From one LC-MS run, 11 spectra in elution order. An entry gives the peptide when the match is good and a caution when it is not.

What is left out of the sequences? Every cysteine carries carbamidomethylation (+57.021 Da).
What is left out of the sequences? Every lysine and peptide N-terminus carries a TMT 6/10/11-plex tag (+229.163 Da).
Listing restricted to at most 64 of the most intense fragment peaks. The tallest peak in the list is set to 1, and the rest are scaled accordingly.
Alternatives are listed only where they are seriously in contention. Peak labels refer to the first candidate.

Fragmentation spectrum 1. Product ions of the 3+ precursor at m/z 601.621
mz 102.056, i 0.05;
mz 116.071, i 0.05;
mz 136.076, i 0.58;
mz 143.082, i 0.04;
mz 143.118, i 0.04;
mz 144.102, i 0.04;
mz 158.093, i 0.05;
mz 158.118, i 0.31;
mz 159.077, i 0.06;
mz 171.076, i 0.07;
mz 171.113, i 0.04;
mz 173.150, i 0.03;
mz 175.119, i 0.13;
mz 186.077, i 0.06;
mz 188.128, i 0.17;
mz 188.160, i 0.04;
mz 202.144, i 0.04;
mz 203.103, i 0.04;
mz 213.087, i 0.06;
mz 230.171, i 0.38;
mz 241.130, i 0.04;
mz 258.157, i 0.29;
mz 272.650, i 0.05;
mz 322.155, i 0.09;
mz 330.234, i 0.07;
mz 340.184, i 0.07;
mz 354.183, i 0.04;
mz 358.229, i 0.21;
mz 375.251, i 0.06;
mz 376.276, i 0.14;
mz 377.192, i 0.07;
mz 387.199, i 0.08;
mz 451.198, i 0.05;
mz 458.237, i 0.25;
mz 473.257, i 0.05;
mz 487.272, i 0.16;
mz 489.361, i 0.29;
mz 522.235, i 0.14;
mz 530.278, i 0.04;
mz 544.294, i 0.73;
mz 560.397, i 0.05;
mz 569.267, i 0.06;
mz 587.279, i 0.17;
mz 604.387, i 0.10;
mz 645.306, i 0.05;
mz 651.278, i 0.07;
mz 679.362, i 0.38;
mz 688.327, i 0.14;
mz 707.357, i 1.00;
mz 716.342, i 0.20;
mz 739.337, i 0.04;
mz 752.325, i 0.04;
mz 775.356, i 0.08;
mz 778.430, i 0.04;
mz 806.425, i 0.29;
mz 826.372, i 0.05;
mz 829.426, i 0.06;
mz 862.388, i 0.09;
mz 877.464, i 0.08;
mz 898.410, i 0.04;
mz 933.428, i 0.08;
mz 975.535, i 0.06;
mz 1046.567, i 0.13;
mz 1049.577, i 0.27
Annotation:
y1: 175.119
y2: 322.155
y3: 451.198
y4: 522.235
y5: 651.278
y6: 752.325
b1: 358.229
b2: 487.272
b3: 544.294
b4: 707.357
b5: 806.425
b6: 877.464
y1-NH3: 158.093
y2-CH4SO: 258.157
y3-CH4SO: 387.199
y4-CH4SO: 458.237
y5-CH4SO: 587.279
y6-CH4SO: 688.327
y7-CH4SO: 775.356
y8-CH4SO: 862.388
y9-CH4SO: 933.428
a1: 330.234
a4: 679.362
a5: 778.430
internal VA-CO: 143.118
internal AS: 159.077
internal VA: 171.113
E immonium: 102.056
Y immonium: 136.076
cleaved tag: 230.171
Peptide matches:
1. QEGYVASSTEAEM[Oxidation]R (prob. 0.99)

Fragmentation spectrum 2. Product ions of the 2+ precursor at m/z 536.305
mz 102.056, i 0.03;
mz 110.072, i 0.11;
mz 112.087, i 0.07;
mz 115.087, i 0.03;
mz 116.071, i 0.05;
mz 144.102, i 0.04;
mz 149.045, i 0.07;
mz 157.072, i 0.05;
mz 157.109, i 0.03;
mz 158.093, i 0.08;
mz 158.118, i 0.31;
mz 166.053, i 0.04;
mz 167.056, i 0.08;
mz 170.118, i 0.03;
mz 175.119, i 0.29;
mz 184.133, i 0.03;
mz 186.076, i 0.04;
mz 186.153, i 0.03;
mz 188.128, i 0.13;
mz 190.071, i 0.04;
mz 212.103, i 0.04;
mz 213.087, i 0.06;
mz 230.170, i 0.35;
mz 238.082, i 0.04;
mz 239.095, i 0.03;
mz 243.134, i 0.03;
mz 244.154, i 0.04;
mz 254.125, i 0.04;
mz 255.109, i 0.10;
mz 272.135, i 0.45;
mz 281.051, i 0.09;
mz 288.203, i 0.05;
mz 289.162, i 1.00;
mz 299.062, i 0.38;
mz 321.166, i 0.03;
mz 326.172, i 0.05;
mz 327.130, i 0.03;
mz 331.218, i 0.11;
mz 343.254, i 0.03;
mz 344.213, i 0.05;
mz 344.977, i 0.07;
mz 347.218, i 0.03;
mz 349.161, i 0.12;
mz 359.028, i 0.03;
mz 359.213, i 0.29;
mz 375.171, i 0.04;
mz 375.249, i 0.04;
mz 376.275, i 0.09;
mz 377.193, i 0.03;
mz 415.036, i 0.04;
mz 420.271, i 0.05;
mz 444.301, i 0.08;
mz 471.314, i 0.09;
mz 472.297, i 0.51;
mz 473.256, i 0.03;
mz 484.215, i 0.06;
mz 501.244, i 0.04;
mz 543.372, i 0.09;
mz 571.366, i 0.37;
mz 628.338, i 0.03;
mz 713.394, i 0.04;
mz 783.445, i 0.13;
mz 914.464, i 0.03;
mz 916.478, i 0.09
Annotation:
y1: 175.119
y2: 289.162
y4: 501.244
y6: 713.394
b1: 359.213
b2: 472.297
b3: 571.366
b5: 783.445
y1-H2O: 157.109
y1-NH3: 158.093
y2-NH3: 272.135
y4-NH3: 484.215
a1: 331.218
a2: 444.301
a3: 543.372
internal PD: 213.087
internal PDN: 327.130
E immonium: 102.056
R-NH3 immonium: 112.087
cleaved tag: 230.170
Peptide matches:
1. ELVPDNR (prob. 0.60)

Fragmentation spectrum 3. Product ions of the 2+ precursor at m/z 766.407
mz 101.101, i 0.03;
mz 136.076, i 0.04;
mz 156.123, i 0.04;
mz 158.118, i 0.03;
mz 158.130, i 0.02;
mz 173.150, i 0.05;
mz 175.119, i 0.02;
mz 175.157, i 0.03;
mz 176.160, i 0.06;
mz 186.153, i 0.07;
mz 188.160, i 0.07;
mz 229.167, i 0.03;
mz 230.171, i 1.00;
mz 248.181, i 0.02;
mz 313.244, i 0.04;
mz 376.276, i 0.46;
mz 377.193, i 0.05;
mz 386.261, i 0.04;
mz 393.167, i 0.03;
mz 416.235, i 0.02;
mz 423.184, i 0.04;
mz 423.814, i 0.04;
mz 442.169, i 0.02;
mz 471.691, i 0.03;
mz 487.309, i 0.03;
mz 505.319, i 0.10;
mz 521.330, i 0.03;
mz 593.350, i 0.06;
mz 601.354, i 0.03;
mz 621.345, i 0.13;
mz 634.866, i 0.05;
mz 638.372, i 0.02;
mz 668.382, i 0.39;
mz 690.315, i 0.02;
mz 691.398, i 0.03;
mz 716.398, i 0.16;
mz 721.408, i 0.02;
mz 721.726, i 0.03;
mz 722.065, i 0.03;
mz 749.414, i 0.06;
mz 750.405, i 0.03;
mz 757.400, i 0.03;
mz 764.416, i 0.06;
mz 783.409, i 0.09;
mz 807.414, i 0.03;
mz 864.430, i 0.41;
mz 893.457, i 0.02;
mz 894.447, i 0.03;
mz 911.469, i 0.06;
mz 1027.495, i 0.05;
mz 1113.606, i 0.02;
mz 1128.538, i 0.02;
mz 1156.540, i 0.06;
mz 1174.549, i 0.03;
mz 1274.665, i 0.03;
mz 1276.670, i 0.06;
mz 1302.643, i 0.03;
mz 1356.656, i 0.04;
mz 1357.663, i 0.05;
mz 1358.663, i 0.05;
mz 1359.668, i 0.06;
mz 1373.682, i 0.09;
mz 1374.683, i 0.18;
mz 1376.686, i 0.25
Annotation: -
Peptide matches: unknown

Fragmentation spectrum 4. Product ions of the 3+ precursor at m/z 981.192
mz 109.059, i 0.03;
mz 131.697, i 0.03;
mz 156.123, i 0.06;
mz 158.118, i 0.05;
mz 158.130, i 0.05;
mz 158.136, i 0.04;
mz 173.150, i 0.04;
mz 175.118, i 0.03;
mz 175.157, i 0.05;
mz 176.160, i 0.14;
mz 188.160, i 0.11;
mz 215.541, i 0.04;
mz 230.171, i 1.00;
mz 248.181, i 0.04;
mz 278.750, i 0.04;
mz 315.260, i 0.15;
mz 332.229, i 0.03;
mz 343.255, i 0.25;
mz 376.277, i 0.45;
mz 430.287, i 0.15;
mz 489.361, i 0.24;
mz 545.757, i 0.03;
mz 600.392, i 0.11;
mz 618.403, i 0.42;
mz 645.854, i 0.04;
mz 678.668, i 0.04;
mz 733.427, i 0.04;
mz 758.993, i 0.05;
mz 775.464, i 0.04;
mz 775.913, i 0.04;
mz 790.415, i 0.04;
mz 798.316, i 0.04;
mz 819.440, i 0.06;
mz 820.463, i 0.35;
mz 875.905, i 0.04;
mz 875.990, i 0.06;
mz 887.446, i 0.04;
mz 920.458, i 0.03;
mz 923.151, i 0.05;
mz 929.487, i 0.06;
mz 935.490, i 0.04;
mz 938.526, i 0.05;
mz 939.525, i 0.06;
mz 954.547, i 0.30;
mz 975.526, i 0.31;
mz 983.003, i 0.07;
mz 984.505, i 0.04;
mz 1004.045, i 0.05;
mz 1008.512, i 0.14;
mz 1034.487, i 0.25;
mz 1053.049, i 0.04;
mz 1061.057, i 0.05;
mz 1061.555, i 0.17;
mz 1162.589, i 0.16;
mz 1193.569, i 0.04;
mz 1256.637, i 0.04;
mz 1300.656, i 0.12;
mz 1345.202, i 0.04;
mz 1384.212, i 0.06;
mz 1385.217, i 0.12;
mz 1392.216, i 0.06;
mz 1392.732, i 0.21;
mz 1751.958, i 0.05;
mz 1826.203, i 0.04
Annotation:
y1: 376.277
y2: 489.361
y3: 618.403
y4: 733.427
y5: 820.463
y6: 935.490
y8: 1193.569
y9++: 775.913
y10++: 954.547
y16++: 1256.637
b1: 343.255
b2: 430.287
b6: 790.415
b8: 1034.487
b11++: 939.525
b12++: 1004.045
b13++: 1061.555
b15++: 1162.589
y3-H2O: 600.392
b13-NH3++: 1053.049
a1: 315.260
prec-NH3+++: 975.526
cleaved tag: 230.171
Peptide matches:
1. LSSGSEEDKKEEDSDEIK (prob. 0.99)

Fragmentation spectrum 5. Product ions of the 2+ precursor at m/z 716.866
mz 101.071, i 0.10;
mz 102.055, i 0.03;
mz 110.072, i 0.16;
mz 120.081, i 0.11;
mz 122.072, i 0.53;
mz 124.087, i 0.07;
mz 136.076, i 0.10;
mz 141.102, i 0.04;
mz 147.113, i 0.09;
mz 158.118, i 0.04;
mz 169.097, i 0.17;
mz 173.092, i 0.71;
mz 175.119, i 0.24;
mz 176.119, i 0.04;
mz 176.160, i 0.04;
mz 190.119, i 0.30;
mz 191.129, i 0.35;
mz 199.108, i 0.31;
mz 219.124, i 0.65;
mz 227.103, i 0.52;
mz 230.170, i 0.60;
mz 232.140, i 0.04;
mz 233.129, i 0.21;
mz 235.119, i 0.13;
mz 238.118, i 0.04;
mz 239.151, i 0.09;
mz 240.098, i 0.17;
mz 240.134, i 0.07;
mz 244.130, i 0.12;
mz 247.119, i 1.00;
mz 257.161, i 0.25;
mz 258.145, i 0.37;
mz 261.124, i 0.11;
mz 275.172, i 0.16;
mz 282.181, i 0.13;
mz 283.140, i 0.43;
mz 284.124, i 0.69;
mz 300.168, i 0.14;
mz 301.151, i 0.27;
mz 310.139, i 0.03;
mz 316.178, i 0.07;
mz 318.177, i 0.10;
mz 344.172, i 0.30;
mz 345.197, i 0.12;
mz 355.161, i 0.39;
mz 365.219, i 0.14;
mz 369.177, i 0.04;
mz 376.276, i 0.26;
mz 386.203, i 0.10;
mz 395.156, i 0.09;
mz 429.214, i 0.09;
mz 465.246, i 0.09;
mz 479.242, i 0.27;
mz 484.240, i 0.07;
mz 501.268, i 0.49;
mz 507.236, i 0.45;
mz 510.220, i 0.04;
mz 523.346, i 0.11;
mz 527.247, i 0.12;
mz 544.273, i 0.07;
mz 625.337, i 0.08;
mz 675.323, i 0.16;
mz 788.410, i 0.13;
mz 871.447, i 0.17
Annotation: -
Peptide matches: unidentified

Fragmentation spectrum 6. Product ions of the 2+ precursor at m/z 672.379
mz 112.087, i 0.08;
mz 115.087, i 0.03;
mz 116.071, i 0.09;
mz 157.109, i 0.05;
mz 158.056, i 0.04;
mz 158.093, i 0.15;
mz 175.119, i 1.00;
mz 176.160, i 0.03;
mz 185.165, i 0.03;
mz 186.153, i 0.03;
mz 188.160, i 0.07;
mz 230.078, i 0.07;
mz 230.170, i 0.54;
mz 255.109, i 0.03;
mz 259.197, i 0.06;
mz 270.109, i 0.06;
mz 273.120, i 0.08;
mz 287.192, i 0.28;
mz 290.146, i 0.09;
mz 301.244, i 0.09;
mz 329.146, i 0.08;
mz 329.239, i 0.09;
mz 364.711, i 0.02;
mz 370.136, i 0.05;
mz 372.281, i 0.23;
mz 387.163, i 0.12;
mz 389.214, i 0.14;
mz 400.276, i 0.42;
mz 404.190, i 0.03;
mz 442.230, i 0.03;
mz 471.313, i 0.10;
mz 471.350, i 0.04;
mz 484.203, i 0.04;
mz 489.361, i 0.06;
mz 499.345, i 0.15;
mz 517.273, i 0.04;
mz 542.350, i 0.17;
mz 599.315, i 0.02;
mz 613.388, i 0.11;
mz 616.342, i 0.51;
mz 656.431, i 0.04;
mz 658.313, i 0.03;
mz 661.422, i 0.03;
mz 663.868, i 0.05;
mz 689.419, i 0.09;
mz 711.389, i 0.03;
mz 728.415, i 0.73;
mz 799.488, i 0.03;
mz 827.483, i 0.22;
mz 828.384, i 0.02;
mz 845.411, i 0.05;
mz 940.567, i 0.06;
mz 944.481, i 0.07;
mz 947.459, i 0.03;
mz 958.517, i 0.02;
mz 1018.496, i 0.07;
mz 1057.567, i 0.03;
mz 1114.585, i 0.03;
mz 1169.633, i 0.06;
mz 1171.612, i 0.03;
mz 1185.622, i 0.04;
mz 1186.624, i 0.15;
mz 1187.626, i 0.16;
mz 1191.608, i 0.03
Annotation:
y1: 175.119
y2: 290.146
y3: 404.190
y4: 517.273
y5: 616.342
y7: 845.411
y8: 944.481
y9: 1057.567
b1: 287.192
b2: 400.276
b3: 499.345
b4: 613.388
b5: 728.415
b6: 827.483
b7: 940.567
b9: 1169.633
y1-H2O: 157.109
y1-NH3: 158.093
y2-NH3: 273.120
y3-NH3: 387.163
y5-NH3: 599.315
y7-NH3: 828.384
b5-NH3: 711.389
a1: 259.197
a2: 372.281
a3: 471.350
a6: 799.488
prec-NH3++: 663.868
internal ND: 230.078
internal VND: 329.146
internal IVND: 442.230
R-NH3 immonium: 112.087
cleaved tag: 230.170
Peptide matches:
1. GIVNDVINDR (prob. 0.99)

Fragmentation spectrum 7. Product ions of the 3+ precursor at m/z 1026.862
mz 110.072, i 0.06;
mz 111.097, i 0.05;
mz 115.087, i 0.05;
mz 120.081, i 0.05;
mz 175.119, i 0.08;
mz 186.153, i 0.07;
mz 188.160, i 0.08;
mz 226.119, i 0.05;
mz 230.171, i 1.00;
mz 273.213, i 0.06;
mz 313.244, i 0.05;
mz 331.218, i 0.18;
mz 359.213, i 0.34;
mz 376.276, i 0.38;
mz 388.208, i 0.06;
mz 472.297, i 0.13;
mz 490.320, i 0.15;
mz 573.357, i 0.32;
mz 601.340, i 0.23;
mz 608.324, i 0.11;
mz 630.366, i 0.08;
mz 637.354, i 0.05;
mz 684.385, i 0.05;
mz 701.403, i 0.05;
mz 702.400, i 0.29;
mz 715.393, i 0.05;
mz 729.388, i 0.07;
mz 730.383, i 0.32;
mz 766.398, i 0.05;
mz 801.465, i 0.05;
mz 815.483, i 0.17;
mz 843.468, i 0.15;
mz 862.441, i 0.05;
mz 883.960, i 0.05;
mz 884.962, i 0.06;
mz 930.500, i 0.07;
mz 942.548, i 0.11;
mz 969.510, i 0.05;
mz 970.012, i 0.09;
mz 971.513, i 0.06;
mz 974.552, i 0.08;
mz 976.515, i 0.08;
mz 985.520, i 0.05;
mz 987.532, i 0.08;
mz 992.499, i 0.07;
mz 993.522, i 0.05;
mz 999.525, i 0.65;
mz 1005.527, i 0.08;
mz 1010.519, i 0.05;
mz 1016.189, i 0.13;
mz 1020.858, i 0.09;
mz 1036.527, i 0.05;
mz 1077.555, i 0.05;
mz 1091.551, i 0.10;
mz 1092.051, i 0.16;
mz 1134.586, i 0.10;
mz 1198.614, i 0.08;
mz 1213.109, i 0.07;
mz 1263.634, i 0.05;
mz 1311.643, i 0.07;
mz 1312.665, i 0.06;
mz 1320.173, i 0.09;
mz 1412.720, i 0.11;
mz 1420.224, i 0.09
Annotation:
y1: 376.276
y2: 490.320
y17++: 1010.519
b1: 359.213
b2: 472.297
b3: 601.340
b4: 730.383
b5: 843.468
b6: 930.500
b8++: 608.324
b10++: 729.388
b8-NH3: 1198.614
a1: 331.218
prec-H2O+++: 1020.858
cleaved tag: 230.171
Peptide matches:
1. ELEEISERLEEAGGATSAQVEMNK (prob. 0.90)

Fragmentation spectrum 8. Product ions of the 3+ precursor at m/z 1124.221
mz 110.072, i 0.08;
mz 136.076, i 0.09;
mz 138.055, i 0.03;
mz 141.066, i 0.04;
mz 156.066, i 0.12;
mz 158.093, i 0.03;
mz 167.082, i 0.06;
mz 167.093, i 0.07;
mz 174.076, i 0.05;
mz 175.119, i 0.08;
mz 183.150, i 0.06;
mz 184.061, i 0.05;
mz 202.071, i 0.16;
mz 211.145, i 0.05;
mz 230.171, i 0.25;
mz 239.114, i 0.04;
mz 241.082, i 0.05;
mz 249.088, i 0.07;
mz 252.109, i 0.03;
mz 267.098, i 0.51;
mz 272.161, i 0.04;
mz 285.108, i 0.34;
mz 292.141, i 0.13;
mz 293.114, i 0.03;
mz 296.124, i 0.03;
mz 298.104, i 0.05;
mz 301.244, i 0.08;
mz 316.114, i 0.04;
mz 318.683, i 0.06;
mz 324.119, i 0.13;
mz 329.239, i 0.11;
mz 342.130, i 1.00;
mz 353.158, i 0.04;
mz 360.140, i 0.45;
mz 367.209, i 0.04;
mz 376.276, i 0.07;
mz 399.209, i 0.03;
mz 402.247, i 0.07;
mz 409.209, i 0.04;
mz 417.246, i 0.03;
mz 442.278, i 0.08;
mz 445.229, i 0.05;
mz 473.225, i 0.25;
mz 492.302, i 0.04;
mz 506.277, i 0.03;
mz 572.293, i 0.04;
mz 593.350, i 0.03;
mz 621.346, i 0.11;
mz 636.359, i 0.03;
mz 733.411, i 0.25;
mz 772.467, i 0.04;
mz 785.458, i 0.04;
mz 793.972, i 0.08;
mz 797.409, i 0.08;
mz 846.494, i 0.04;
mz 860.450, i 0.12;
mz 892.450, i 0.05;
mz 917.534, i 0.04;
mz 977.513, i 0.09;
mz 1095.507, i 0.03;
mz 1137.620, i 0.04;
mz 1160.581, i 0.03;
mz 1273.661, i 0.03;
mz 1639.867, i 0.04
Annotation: -
Peptide matches: none found

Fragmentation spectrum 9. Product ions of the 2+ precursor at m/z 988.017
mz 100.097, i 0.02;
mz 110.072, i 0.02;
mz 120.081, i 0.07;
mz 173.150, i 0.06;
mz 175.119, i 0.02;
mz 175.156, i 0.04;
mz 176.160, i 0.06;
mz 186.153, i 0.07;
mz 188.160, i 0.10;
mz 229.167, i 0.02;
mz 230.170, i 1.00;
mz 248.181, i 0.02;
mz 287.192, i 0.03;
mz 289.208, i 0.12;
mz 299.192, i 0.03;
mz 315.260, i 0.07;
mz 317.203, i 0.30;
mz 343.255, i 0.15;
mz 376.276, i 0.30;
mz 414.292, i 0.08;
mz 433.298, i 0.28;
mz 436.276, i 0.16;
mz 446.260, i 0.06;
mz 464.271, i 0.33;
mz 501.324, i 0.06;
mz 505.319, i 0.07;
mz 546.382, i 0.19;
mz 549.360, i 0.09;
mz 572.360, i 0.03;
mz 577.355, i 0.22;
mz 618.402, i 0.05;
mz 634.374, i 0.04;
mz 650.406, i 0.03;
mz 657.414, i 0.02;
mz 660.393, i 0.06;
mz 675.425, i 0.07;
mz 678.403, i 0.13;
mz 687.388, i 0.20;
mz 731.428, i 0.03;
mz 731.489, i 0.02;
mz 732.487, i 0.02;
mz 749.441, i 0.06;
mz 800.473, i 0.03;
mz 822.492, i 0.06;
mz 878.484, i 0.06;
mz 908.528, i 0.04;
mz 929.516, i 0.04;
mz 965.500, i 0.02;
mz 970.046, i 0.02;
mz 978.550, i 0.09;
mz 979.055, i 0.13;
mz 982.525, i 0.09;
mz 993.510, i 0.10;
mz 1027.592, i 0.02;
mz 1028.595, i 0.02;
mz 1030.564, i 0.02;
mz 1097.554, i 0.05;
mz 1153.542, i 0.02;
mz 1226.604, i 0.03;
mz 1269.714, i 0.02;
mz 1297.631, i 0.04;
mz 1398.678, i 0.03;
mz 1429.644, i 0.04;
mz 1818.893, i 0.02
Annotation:
y1: 376.276
y2: 433.298
y3: 546.382
y4: 675.425
y5: 822.492
y6: 982.525
y7: 1097.554
y8: 1226.604
y9: 1297.631
y10: 1398.678
b1: 317.203
b2: 464.271
b3: 577.355
b4: 678.403
b5: 749.441
b6: 878.484
b7: 993.510
b8: 1153.542
b10: 1429.644
y4-H2O: 657.414
y6-NH3: 965.500
b2-H2O: 446.260
b4-H2O: 660.393
b5-H2O: 731.428
a1: 289.208
a2: 436.276
a3: 549.360
a4: 650.406
F immonium: 120.081
cleaved tag: 230.170
Peptide matches:
1. SFLTAEDCFELGK (prob. 0.99)

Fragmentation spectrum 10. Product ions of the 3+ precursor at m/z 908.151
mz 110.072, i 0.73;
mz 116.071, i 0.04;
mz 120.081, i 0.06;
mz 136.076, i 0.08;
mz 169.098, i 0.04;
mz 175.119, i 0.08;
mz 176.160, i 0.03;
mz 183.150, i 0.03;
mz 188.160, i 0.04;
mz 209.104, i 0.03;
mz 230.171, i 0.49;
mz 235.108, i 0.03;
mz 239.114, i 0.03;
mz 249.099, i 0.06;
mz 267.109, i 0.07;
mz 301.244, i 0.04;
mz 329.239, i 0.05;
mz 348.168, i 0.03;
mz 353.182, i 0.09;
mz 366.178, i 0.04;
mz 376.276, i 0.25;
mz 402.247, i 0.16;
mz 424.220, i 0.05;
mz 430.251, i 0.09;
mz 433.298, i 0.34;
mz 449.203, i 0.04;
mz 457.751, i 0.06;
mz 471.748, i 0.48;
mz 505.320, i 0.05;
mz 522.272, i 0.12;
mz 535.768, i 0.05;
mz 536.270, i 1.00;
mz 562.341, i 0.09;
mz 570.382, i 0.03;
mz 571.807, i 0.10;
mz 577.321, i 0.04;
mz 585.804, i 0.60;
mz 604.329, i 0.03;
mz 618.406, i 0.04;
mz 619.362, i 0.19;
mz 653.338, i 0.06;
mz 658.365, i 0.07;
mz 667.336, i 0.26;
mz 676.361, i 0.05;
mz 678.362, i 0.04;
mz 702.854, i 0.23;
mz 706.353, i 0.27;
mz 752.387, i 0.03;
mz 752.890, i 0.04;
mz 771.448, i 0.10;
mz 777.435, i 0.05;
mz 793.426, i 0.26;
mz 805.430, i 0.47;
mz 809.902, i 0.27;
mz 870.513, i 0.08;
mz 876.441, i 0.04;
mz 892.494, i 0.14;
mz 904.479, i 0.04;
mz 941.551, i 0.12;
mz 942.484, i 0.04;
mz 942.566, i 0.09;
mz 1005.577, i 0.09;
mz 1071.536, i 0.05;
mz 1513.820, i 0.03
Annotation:
y1: 376.276
y2: 433.298
y3: 562.341
y4: 619.362
y6: 793.426
y7: 892.494
y8: 1005.577
b2: 430.251
b3: 577.321
b5: 805.430
b6: 942.484
b6++: 471.748
b7: 1071.536
b7++: 536.270
b8++: 585.804
b9++: 667.336
b10++: 702.854
b11++: 752.387
b12++: 809.902
a5: 777.435
internal YA: 235.108
internal HE-CO: 239.114
internal HE-H2O: 249.099
internal HE: 267.109
internal EVH-H2O: 348.168
internal EVH: 366.178
internal YAVD: 449.203
H immonium: 110.072
F immonium: 120.081
Y immonium: 136.076
cleaved tag: 230.171
b11++ M+1: 752.890
Peptide matches:
1. AEFEVHEVYAVDVLVSSGEGK (prob. 0.99)

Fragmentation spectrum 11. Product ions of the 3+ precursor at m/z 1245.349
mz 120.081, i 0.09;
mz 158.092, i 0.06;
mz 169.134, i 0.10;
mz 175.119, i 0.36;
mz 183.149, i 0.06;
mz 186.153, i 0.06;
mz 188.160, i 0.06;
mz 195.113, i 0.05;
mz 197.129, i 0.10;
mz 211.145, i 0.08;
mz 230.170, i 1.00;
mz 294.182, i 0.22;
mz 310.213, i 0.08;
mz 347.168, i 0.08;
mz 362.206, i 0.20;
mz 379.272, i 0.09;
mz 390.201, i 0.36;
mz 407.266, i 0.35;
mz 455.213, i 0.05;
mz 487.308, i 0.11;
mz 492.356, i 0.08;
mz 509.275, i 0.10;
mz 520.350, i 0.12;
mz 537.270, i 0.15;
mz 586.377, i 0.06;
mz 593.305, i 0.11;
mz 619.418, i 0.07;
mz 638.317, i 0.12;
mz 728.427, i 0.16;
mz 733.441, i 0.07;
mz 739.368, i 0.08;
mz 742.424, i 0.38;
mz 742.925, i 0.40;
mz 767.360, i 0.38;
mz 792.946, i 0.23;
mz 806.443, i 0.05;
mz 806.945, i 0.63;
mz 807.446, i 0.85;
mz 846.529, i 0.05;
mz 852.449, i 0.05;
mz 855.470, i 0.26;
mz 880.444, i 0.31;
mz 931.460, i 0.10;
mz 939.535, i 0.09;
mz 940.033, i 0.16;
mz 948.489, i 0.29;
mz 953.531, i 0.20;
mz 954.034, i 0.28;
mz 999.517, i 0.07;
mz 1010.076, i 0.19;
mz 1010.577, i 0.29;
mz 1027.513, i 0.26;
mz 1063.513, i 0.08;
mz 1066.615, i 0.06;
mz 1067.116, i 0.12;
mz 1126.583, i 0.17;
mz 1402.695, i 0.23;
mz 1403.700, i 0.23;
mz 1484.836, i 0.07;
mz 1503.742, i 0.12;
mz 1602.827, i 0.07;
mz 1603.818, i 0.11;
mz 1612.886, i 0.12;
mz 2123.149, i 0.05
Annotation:
y1: 175.119
y3: 347.168
y5: 593.305
y8: 948.489
y9: 1063.513
y12: 1402.695
y13: 1503.742
y14: 1602.827
b1: 390.201
b2: 537.270
b3: 638.317
b4: 767.360
b5: 880.444
b6: 1027.513
b7: 1126.583
b8++: 742.424
b9: 1612.886
b9++: 806.945
b10++: 855.470
b12++: 953.531
b13++: 1010.076
b14++: 1066.615
y1-NH3: 158.092
y8-NH3: 931.460
a1: 362.206
a2: 509.275
a4: 739.368
a5: 852.449
a6: 999.517
internal PV-CO: 169.134
internal PL-CO: 183.149
internal PP: 195.113
internal PV: 197.129
internal PL: 211.145
internal PPV: 294.182
internal PVL: 310.213
internal PPVL: 407.266
internal PLED: 455.213
internal KE: 487.308
internal PPVLI: 520.350
internal VKE: 586.377
internal PPVLIV: 619.418
internal FVKE: 733.441
F immonium: 120.081
cleaved tag: 230.170
b8++ M+1: 742.925
b9++ M+1: 807.446
b12++ M+1: 954.034
b13++ M+1: 1010.577
b14++ M+1: 1067.116
y12 M+1: 1403.700
y14 M+1: 1603.818
Peptide matches:
1. CFTELFVKEPPVLIVTPLEDQQVFVGDR (prob. 0.99)

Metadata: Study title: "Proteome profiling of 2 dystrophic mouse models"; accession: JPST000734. The sample under study is from Mus musculus. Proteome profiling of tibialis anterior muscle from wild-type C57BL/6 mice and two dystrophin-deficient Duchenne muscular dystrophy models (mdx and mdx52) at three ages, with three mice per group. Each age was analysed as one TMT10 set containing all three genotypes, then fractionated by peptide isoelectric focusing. Sample conditions: strain: C57BL/6 background; material: tibialis anterior muscle; health: mixed: healthy and Duchenne muscular dystrophy models; multiplexed genotypes: wild type, mdx, mdx52 (3 mice each); fraction: IEF fraction 29. The proteins were cleaved with trypsin. Data were collected with HCD fragmentation on Q Exactive.